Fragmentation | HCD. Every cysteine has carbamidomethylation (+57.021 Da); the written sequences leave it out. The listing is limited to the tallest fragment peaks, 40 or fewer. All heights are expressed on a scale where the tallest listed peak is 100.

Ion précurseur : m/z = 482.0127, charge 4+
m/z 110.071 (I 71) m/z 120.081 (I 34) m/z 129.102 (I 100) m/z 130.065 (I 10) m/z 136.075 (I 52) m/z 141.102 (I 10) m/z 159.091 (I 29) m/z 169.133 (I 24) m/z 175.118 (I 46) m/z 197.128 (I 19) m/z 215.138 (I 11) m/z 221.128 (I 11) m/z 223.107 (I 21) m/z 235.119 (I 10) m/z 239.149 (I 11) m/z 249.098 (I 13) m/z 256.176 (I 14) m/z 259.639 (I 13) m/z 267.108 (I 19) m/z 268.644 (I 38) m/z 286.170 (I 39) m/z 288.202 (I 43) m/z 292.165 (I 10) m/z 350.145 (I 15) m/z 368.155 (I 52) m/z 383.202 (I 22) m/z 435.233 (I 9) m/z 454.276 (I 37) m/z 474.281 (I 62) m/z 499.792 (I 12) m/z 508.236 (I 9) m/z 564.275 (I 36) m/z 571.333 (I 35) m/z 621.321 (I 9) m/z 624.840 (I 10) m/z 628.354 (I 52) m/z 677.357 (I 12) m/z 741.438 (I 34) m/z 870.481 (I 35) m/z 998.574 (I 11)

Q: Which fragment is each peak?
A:
175.118	y1 +R
288.202	y2 +L
474.281	y3 +W
571.333	y4 +P
286.170	y4²⁺
628.354	y5 +G
741.438	y6 +I
870.481	y7 +E
998.574	y8 +K
499.792	y8²⁺
624.840	y10²⁺ +SY
368.155	b3 +TEH
564.275	b5 +PV
677.357	b6 +I
350.145	b3-H2O
169.133	internal PV-CO
197.128	internal PV
235.119	internal HP
249.098	internal EH-H2O
267.108	internal EH
292.165	internal YK
508.236	internal SYKE
110.071	imm H
136.075	imm Y
159.091	imm W

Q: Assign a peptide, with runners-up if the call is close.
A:
1. TEHPVISYKEIGPWLR - high, 99%